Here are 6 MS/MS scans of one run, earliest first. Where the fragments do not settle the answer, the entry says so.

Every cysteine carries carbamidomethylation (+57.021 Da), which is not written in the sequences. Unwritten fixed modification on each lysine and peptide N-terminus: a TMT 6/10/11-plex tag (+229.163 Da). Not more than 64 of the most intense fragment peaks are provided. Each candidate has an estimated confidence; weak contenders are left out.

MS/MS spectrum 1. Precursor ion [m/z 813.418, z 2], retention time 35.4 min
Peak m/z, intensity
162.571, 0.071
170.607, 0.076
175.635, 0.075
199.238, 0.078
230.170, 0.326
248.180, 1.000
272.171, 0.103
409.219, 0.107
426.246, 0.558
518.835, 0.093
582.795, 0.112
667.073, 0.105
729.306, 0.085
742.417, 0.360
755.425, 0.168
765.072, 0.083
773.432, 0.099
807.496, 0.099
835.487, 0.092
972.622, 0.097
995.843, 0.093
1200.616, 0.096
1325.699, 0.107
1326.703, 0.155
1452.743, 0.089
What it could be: no reliable match
Measured neutral mass: 1624.821 Da

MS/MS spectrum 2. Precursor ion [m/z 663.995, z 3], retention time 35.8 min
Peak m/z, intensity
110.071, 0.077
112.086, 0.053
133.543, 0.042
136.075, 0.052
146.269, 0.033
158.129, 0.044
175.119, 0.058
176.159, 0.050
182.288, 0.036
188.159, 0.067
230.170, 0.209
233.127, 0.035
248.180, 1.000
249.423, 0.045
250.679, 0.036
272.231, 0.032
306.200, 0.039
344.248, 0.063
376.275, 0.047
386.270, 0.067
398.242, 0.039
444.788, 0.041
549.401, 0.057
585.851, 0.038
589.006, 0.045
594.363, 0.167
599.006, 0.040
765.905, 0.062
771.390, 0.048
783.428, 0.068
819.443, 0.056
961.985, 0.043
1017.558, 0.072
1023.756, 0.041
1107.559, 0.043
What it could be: unidentified
Measured neutral mass: 1988.963 Da

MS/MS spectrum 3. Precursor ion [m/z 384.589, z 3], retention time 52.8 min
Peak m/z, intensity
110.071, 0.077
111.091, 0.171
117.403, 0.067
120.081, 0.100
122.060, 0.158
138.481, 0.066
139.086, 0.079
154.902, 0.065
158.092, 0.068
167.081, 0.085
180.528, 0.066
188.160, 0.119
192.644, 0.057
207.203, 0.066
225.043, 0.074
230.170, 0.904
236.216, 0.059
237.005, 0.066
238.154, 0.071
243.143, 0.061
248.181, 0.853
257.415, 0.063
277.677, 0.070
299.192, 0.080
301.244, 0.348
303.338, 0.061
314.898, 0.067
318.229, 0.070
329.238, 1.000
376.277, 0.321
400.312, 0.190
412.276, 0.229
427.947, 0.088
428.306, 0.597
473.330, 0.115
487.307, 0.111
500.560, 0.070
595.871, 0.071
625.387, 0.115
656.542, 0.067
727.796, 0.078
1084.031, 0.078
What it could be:
#1 VVPGPPK 0.55
Measured neutral mass: 1150.745 Da
Assignments:
whole tag 230.17
a1 301.24
b1 329.24
y1 376.28
a2 400.31
b2 428.31
y2 473.33

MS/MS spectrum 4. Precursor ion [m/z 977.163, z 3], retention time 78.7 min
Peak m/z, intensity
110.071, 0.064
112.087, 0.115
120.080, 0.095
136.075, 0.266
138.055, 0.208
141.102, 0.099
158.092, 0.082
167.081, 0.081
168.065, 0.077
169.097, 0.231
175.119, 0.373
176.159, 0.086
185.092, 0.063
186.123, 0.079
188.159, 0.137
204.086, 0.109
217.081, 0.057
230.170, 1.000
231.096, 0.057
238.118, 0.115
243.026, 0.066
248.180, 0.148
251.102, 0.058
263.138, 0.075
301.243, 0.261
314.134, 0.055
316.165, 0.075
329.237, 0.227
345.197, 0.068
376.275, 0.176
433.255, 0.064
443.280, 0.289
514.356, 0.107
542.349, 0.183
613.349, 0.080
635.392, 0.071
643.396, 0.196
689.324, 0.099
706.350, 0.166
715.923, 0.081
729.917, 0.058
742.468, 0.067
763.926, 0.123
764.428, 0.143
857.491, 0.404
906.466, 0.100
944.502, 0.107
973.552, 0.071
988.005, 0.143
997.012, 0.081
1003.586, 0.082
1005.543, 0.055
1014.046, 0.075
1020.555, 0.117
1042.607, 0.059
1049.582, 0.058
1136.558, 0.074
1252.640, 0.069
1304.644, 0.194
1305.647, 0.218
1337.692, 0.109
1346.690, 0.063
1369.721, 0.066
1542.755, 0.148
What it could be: no peptide assigned
Measured neutral mass: 2928.467 Da

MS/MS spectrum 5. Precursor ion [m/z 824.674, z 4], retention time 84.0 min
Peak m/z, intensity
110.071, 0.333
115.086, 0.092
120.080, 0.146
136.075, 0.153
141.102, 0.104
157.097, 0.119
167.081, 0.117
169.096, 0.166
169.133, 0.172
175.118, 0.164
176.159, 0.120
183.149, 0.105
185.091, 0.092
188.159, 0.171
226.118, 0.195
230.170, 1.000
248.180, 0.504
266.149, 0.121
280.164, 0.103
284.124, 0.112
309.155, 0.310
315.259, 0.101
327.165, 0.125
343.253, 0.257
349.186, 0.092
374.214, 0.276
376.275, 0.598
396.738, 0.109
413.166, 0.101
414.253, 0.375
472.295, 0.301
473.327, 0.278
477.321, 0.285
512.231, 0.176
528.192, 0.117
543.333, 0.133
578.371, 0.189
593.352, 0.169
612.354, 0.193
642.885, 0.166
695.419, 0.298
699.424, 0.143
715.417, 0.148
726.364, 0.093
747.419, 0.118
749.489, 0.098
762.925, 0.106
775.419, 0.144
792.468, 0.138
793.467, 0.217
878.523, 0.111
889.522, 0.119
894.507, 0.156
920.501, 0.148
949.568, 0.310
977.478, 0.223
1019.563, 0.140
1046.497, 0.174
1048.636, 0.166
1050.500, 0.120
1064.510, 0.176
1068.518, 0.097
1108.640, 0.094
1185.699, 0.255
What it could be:
#1 TT[Phospho]PS[Phospho]ATSLPQTVVMTSPVTLTSQTTK 0.15
#2 TT[Phospho]PSATSLPQTVVMTS[Phospho]PVTLTSQTTK 0.15
#3 TT[Phospho]PSAT[Phospho]SLPQTVVMTSPVTLTSQTTK 0.10
#4 TT[Phospho]PSATS[Phospho]LPQTVVMTSPVTLTSQTTK 0.10
Measured neutral mass: 3294.667 Da
Assignments for the leading candidate:
whole tag 230.17
y1 376.28
b2-H3PO4 414.25
y2 477.32
b2 512.23
y3 578.37
y5 793.47
y6 894.51
b8-H3PO4 1050.50
y8 1108.64

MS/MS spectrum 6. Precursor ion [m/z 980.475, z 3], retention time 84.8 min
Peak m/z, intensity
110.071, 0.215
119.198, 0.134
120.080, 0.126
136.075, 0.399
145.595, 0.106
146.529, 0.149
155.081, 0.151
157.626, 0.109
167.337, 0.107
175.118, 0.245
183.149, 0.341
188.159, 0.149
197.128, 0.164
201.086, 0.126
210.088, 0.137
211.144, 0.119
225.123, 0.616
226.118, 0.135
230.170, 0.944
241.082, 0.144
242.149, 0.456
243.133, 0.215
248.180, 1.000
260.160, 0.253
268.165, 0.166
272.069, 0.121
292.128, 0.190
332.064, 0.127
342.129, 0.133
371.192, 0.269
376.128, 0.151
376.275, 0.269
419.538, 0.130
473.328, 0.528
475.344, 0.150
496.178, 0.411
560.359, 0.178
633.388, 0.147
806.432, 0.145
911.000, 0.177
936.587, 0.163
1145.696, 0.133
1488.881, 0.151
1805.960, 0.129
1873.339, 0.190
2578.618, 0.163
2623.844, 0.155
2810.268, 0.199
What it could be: unidentified
Measured neutral mass: 2938.403 Da

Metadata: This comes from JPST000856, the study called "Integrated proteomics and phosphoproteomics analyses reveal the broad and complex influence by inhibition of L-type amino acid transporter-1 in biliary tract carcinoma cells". Biological source: Homo sapiens. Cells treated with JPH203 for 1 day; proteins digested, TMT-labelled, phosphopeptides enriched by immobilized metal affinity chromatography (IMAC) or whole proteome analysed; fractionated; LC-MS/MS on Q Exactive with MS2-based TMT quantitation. Sample details: strain: KKU-213; material: biliary tract cancer cells; extract: IMAC phosphopeptide enrichment. The digesting enzyme was trypsin. For these measurements the instrument was Q Exactive.